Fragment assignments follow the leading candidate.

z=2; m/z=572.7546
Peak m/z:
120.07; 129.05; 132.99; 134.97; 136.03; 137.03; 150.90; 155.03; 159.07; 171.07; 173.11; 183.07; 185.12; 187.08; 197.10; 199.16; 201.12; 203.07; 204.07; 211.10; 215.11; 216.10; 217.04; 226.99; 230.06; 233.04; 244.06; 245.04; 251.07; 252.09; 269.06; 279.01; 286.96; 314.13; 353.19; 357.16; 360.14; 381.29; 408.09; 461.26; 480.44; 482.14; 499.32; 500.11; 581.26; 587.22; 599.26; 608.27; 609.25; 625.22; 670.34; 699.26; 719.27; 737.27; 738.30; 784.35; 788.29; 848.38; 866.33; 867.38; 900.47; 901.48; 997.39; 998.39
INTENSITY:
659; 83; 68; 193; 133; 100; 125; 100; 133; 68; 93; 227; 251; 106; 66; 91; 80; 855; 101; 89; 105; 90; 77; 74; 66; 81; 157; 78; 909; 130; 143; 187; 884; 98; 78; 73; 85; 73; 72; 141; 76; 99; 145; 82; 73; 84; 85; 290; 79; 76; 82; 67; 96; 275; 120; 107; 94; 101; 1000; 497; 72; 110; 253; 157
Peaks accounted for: 185.12 y1, 251.07 a2, 279.01 b2, 314.13 y2, 408.09 b3, 461.26 y3, 499.32 y7^2, 608.27 y4, 609.25 y4 iso1, 719.27 y5-H2O, 737.27 y5, 738.30 y5 iso1, 848.38 y6-H2O, 866.33 y6, 867.38 y6 iso1, 997.39 y7, 998.39 y7 iso1
Peptide: FMEEFFER(+10.01) - very strong
PTMs: a heavy SILAC label on R8
Monoisotopic mass: 1143.4935 Da
Intensity explained: 41%
Backbone bonds with an ion: 7 of 7
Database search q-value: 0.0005
Precursor neutral mass: 1143.495 Da
Residues whose order the peaks leave open: none

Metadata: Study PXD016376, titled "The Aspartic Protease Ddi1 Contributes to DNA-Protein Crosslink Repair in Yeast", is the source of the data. The specimen is from Saccharomyces cerevisiae. Experimental condition: material: chromatin fraction. Proteolysis was carried out with trypsin. Instrument used: Orbitrap Fusion. Fragmentation used: HCD. The fragment scans are low resolution (about ±0.5 m/z).